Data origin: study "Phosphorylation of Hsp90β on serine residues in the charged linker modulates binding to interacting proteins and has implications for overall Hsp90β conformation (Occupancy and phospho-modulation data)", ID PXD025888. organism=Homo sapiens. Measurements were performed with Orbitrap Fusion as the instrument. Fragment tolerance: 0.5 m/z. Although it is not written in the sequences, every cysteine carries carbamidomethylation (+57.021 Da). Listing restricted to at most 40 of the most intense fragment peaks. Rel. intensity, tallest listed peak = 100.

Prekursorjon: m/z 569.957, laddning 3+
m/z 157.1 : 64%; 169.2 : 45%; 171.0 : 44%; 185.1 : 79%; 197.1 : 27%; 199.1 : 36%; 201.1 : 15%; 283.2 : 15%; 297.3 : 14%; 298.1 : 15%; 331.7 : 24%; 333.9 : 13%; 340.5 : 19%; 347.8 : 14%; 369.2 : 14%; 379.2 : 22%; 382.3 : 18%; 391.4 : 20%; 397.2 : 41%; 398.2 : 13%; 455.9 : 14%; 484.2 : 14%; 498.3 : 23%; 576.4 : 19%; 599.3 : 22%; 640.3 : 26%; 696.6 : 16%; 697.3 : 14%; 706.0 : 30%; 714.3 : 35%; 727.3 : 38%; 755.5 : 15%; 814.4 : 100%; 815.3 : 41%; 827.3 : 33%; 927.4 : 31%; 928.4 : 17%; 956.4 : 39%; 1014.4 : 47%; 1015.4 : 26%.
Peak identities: 171.0 a2, 185.1 y1, 199.1 b2, 298.1 b3, 347.8 b7(2+), 369.2 b4, 379.2 y3-H2O, 382.3 b8-H2O(2+), 391.4 b8(2+), 397.2 y3, 398.2 y3 M+1, 498.3 y4, 576.4 y11(2+), 640.3 y6, 697.3 y14-NH3(2+) or y14-H2O(2+), 706.0 y14(2+), 727.3 y7, 755.5 y15(2+), 814.4 y8, 815.3 y8 M+1, 927.4 y9, 928.4 y9 M+1, 1014.4 y10, 1015.4 y10 M+1
Likeliest peptide: TPVASTHSISSAATPDR(+10.01) (prob. 99%)
Formula: C64[13C]6H116N18[15N]4O27; Theoretical neutral mass: 1706.8463 Da; Share of listed intensity explained: 64%; From protein: MAP/microtubule affinity-regulating kinase 3 (MARK3, P27448); Residues: 536-552; Precursor neutral mass: 1706.849 Da; Residues whose order the peaks leave open: T1-P2, S5-T6, P15-D16